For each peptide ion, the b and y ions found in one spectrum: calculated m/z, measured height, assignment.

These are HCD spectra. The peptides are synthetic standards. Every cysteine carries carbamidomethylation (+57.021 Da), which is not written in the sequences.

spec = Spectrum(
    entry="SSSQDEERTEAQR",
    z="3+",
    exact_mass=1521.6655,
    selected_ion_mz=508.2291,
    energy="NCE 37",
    mz=np.array([175.071,175.119,303.178,374.215,380.707,445.228,503.257,509.749,567.263,604.305,631.292,674.808,718.324]),
    y=np.array([20,31,3,18,9,29,3,40,50,10,26,100,19]),
    ion=["b2","y1","y2","y3","y6^2+","y7^2+","y4","y8^2+","y9^2+","y5","y10^2+","y11^2+","y12^2+"]
)

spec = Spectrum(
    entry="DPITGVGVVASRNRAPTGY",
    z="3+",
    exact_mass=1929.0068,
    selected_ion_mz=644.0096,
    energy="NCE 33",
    mz=np.array([182.081,213.087,239.103,326.171,340.150,427.219,437.203,467.746,484.240,508.240,511.262,546.781,583.309,596.315,640.330,645.849,664.341,674.360,723.894,739.398,752.405,778.384,795.939,802.929,838.467,859.471,907.997,1092.554,1152.637]),
    y=np.array([4,44,1,16,1,7,5,1,2,1,1,1,1,2,1,2,1,23,9,1,56,1,1,100,1,22,1,1,1]),
    ion=["y1","b2","y2","b3","y3","b4","y4","y8^2+","b5","y5","y9^2+","y10^2+","b6","y11^2+","b7","y12^2+","y6","y13^2+","y14^2+","b8","y15^2+","y7","b16^2+","y16^2+","b9","y17^2+","y18^2+","y10","b12"]
)

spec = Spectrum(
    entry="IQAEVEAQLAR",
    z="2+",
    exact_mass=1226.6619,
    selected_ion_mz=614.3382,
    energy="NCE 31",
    mz=np.array([175.119,242.150,246.156,313.187,359.240,442.230,487.299,557.796,558.336,687.378,741.378,786.447,915.489,986.527,1114.585]),
    y=np.array([9,34,3,12,3,4,5,1,17,24,1,25,25,100,2]),
    ion=["y1","b2","y2","b3","y3","b4","y4","y10^2+","y5","y6","b7","y7","y8","y9","y10"]
)

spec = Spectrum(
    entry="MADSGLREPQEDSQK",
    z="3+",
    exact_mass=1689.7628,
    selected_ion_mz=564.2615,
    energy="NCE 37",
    mz=np.array([147.113,203.085,275.171,318.112,362.203,477.230,558.768,606.273,615.310,643.820,687.336,744.850,780.368,831.384,960.427,1116.528]),
    y=np.array([52,40,11,12,57,22,4,15,19,22,100,75,82,30,5,8]),
    ion=["y1","b2","y2","b3","y3","y4","y9^2+","y5","y10^2+","y11^2+","y12^2+","y13^2+","y14^2+","y7","y8","y9"]
)

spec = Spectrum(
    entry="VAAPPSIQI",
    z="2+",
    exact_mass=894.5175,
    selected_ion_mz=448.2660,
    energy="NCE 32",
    mz=np.array([132.102,171.113,242.150,260.160,523.287,654.382]),
    y=np.array([100,68,93,29,64,62]),
    ion=["y1","b2","b3","y2","b6","y6"]
)

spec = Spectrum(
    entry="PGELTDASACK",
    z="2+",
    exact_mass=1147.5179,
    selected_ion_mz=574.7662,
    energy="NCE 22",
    mz=np.array([147.113,155.081,284.124,307.143,378.181,397.208,465.213,497.729,498.256,526.240,536.250,613.283,651.277,684.320,752.324,771.352,842.389,865.408,994.451,1002.420,1051.472]),
    y=np.array([21,35,76,18,13,72,24,5,19,3,55,39,46,12,100,6,7,44,31,7,47]),
    ion=["y1","b2","b3","y2","y3","b4","y4","y9^2+","b5","y10^2+","y5","b6","y6","b7","y7","b8","b9","y8","y9","b10","y10"]
)

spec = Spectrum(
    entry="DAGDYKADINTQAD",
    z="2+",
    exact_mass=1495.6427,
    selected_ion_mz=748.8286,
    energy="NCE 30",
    mz=np.array([134.045,187.071,205.082,244.093,333.140,359.120,434.188,522.183,532.238,582.762,646.791,650.278,682.310,721.315,836.342,949.426,975.474,1063.469,1164.517,1292.575]),
    y=np.array([38,80,52,27,27,52,14,27,30,94,10,13,43,25,62,100,12,70,29,9]),
    ion=["y1","b2","y2","b3","y3","b4","y4","b5","b10^2+","b11^2+","b12^2+","b6","b13^2+","b7","b8","b9","y9","b10","b11","b12"]
)

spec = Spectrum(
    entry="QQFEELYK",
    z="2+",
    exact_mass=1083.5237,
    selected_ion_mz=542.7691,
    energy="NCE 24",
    mz=np.array([147.113,257.124,310.176,404.193,414.711,423.260,478.740,552.303,662.278,681.345,775.362,828.414,938.425,956.472]),
    y=np.array([29,14,37,1,21,26,1,47,1,48,2,100,1,4]),
    ion=["y1","b2","y2","b3","y6^2+","y3","y7^2+","y4","b5","y5","b6","y6","b7","y7"]
)

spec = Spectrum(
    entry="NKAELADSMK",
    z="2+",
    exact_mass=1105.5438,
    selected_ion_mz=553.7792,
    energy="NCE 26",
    mz=np.array([147.113,243.145,278.153,314.177,314.182,365.185,443.225,480.212,496.758,551.249,627.346,664.333,742.373,793.376,864.413,960.445]),
    y=np.array([9,23,2,16,16,12,7,2,21,9,2,13,11,34,100,3]),
    ion=["y1","b2","y2","b6^2+","b3","y3","b4","y4","y9^2+","y5","b6","y6","b7","y7","y8","b9"]
)

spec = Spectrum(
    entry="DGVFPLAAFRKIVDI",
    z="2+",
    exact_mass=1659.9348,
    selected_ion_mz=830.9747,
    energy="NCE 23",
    mz=np.array([132.102,173.056,247.129,272.124,346.197,419.193,459.281,516.245,516.814,587.376,601.838,621.882,629.329,658.380,695.416,700.366,707.914,743.477,744.951,765.427,771.404,773.461,890.546,918.472,961.583,1032.620,1074.573,1145.704,1202.668,1242.757,1315.752,1389.825]),
    y=np.array([1,2,3,74,3,18,2,6,1,3,3,100,5,32,71,7,40,5,4,64,5,47,8,1,14,11,2,5,3,49,2,4]),
    ion=["y1","b2","y2","b3","y3","b4","y4","b5","y9^2+","y5","b11^2+","y11^2+","b6","b12^2+","y12^2+","b7","b13^2+","y6","y13^2+","b14^2+","b8","y14^2+","y7","b9","y8","y9","b10","y10","b11","y11","b12","y12"]
)

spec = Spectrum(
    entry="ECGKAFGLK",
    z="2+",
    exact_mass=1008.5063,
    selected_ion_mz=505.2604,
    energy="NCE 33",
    mz=np.array([147.113,260.197,290.081,317.218,360.724,440.739,464.287,535.324,720.440]),
    y=np.array([100,15,20,23,12,49,28,48,88]),
    ion=["y1","y2","b2","y3","y7^2+","y8^2+","y4","y5","y7"]
)